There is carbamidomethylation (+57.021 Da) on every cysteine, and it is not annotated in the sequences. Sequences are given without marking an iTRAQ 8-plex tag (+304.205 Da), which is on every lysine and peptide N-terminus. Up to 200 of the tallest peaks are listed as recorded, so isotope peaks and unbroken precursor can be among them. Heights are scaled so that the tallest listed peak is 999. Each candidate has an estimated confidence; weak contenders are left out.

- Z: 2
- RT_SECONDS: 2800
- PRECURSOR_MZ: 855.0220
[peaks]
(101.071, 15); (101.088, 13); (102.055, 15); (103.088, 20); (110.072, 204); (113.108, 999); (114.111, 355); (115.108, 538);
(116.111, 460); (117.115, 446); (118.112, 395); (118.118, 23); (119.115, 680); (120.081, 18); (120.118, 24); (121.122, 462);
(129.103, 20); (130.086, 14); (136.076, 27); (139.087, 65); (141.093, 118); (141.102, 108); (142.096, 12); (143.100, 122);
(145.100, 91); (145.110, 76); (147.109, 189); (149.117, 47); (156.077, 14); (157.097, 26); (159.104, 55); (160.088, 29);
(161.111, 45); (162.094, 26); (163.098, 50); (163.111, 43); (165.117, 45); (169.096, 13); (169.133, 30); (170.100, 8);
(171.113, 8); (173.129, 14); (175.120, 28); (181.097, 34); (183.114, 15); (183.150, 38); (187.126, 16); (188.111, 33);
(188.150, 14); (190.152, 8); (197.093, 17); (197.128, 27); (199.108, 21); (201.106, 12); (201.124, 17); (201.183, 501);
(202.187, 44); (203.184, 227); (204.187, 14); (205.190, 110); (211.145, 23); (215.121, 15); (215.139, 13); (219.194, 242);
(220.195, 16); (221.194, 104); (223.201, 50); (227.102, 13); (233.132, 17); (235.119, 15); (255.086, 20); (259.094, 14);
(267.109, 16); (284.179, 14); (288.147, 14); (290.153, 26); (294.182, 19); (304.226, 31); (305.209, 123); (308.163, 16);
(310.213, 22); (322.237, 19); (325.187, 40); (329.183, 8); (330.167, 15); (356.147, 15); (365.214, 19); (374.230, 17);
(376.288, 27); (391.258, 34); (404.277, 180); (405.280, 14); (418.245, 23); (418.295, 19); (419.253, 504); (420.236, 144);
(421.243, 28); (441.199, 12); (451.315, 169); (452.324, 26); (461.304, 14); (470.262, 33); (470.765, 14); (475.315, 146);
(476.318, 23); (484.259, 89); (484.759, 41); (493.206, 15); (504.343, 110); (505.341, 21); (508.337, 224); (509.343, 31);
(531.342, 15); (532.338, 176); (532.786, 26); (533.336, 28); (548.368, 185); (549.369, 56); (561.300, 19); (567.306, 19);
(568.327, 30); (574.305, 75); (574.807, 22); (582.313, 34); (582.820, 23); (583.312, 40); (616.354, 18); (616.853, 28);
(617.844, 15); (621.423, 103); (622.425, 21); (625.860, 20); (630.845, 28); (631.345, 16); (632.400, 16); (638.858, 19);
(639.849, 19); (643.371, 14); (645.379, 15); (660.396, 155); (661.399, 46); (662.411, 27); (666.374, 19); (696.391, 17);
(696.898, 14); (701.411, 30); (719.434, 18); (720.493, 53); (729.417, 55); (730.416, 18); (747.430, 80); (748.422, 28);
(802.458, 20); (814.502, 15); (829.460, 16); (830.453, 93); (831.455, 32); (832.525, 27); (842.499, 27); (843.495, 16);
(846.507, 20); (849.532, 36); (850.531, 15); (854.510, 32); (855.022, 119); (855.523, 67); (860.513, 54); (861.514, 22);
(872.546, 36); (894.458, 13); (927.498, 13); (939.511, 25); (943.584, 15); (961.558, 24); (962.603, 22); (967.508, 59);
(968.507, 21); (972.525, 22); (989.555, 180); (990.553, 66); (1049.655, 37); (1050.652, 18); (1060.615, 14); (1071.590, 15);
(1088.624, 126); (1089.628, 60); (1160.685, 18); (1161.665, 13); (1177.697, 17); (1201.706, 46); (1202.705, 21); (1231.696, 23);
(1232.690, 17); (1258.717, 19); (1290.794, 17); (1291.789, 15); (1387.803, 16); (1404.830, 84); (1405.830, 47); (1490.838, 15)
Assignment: NIQSLEVIGK
Certainty: very strong, 99%
Modified residues: only the fixed ones
Formula: C62[13C]14H133N19[15N]2O22
Calculated monoisotopic mass: 1708.0344 Da
Share of listed intensity explained: 56%
Bond coverage: 9 of 9
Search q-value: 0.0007
Source protein: Platelet basic protein (PPBP, P02775)
Position in protein: 76-85
Taxon: Homo sapiens
Precursor neutral mass: 1708.029 Da
Assignments: [(101.071, "immonium Q"), (102.055, "immonium E"), (113.108, "tag reporter"), (114.111, "tag reporter"), (115.108, "tag reporter"), (116.111, "tag reporter"), (117.115, "tag reporter"), (118.112, "tag reporter"), (118.118, "tag reporter"), (119.115, "tag reporter"), (120.118, "tag reporter"), (121.122, "tag reporter"), (305.209, "cleaved tag"), (329.183, "internal IQS"), (330.167, "internal SLE"), (391.258, "a1"), (419.253, "b1"), (451.315, "y1"), (504.343, "a2"), (508.337, "y2"), (509.343, "y2 isotope"), (532.338, "b2"), (533.336, "b2 isotope"), (621.423, "y3"), (622.425, "y3 isotope"), (632.400, "a3"), (643.371, "b3-NH3"), (660.396, "b3"), (661.399, "b3 isotope"), (719.434, "a4"), (720.493, "y4"), (729.417, "b4-H2O"), (730.416, "b4-H2O isotope"), (747.430, "b4"), (842.499, "b5-H2O"), (843.495, "b5-H2O isotope"), (846.507, "prec-NH3++"), (849.532, "y5"), (850.531, "y5 isotope"), (855.022, "prec++"), (855.523, "prec++ isotope"), (860.513, "b5"), (861.514, "b5 isotope"), (961.558, "a6"), (972.525, "b6-NH3"), (989.555, "b6"), (990.553, "b6 isotope"), (1049.655, "y7"), (1050.652, "y7 isotope"), (1071.590, "b7-NH3"), (1088.624, "b7"), (1089.628, "b7 isotope"), (1160.685, "y8-NH3"), (1177.697, "y8"), (1201.706, "b8"), (1202.705, "b8 isotope"), (1258.717, "b9"), (1290.794, "y9"), (1291.789, "y9 isotope")]
Further peaks fit a co-eluting peptide: VAPEEHPTLLTEAPLNPK (3+, m/z 855.49): b2 475.315, y2 548.368, y3 662.411, b4 701.411, b5 830.453, y5 872.546, y6 943.584, b6 967.508

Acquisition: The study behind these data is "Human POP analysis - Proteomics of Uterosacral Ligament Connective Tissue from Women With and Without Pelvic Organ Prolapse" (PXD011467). The sample derives from Homo sapiens. Sample details: material: uterosacral ligament connective tissue. Digestion enzyme: trypsin. Spectra were acquired on Q Exactive.